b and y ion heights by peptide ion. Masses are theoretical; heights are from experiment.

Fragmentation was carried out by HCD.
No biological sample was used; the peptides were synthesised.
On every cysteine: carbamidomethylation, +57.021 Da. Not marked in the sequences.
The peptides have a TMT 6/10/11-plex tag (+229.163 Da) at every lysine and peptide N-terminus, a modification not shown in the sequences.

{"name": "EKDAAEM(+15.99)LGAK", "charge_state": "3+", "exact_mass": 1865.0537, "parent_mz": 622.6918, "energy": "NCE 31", "ms2": [[376.28, 26, "y1"], [416.25, 100, "b3^2"], [447.31, 16, "y2"], [451.77, 23, "b4^2"], [487.29, 31, "b5^2"], [504.33, 90, "y3"], [551.81, 68, "b6^2"], [617.42, 35, "y4"], [625.33, 65, "b7^2"], [681.87, 44, "b8^2"], [710.38, 14, "b9^2"], [745.90, 4, "b10^2"], [754.43, 6, "y10^2"], [764.45, 5, "y5"], [1035.57, 18, "y8"], [1102.61, 6, "b6"]]}

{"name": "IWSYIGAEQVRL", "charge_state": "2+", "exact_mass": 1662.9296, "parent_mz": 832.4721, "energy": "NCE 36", "ms2": [[288.20, 4, "y2"], [343.25, 100, "b1"], [387.27, 3, "y3"], [515.33, 29, "y4"], [529.33, 23, "b2"], [616.37, 21, "b3"], [644.37, 3, "y5"], [715.41, 4, "y6"], [766.92, 10, "b11^2"], [772.43, 22, "y7"], [779.43, 25, "b4"], [885.52, 10, "y8"], [892.51, 17, "b5"], [949.53, 11, "b6"], [1020.57, 10, "b7"], [1048.58, 7, "y9"], [1135.61, 20, "y10"], [1149.61, 11, "b8"], [1277.67, 3, "b9"], [1321.69, 31, "y11"]]}

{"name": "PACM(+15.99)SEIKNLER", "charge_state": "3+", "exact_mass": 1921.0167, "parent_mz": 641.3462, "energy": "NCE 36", "ms2": [[175.12, 100, "y1"], [398.26, 23, "b2"], [501.32, 31, "y6^2"], [531.29, 8, "y4"], [558.29, 15, "b3"], [565.84, 23, "y7^2"], [609.36, 15, "y8^2"], [753.40, 8, "b9^2"], [809.94, 8, "b10^2"], [874.46, 15, "b11^2"]]}

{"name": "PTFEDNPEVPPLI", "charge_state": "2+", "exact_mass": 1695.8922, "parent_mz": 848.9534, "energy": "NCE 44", "ms2": [[132.10, 1, "y1"], [245.19, 22, "y2"], [342.24, 51, "y3"], [428.27, 19, "b2"], [439.29, 100, "y4"], [575.34, 15, "b3"], [704.38, 15, "b4"], [819.41, 57, "b5"], [933.45, 38, "b6"], [1030.50, 7, "b7"], [1159.55, 11, "b8"]]}

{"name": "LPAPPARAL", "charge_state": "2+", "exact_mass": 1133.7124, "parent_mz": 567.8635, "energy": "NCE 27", "ms2": [[203.14, 1, "y2"], [312.70, 3, "y6^2"], [343.25, 100, "b1"], [396.74, 2, "y8^2"], [466.80, 13, "b7^2"], [502.32, 5, "b8^2"], [624.38, 5, "y6"], [792.47, 58, "y8"]]}

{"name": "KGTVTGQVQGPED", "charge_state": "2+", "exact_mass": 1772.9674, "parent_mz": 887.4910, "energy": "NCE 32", "ms2": [[263.09, 6, "y2"], [360.14, 75, "y3"], [417.16, 51, "y4"], [501.82, 8, "b6^2"], [545.22, 19, "y5"], [565.85, 100, "b7^2"], [587.43, 13, "b1"], [615.38, 65, "b8^2"], [644.29, 4, "y6"], [644.45, 3, "b2"], [679.41, 82, "b9^2"], [707.92, 38, "b10^2"], [745.50, 5, "b3"], [756.45, 1, "b11^2"], [820.97, 12, "b12^2"], [844.57, 9, "b4"], [945.61, 7, "b5"], [1002.63, 5, "b6"], [1130.69, 27, "b7"], [1229.76, 19, "b8"], [1357.82, 11, "b9"], [1414.84, 4, "b10"]]}

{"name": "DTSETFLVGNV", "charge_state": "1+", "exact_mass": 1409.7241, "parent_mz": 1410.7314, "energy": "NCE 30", "ms2": [[345.20, 10, "b1"], [388.22, 1, "y4"], [446.24, 7, "b2"], [533.28, 7, "b3"], [662.32, 24, "b4"], [763.37, 32, "b5"], [910.44, 64, "b6"], [1023.52, 100, "b7"], [1122.59, 87, "b8"], [1179.61, 16, "b9"], [1293.65, 14, "b10"]]}

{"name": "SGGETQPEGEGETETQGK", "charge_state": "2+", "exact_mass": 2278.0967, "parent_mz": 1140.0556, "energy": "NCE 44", "ms2": [[317.20, 33, "b1"], [374.22, 21, "b2"], [376.28, 27, "y1"], [431.25, 30, "b3"], [433.30, 59, "y2"], [560.29, 100, "b4"], [561.36, 22, "y3"], [661.34, 53, "b5"], [662.40, 30, "y4"], [789.39, 69, "b6"], [791.45, 12, "y5"], [892.49, 14, "y6"], [1015.49, 10, "b8"], [1021.54, 3, "y7"], [1072.51, 4, "b9"], [1078.56, 16, "y8"], [1201.55, 5, "b10"], [1258.57, 3, "b11"], [1264.62, 10, "y10"], [1387.62, 3, "b12"], [1490.72, 11, "y12"]]}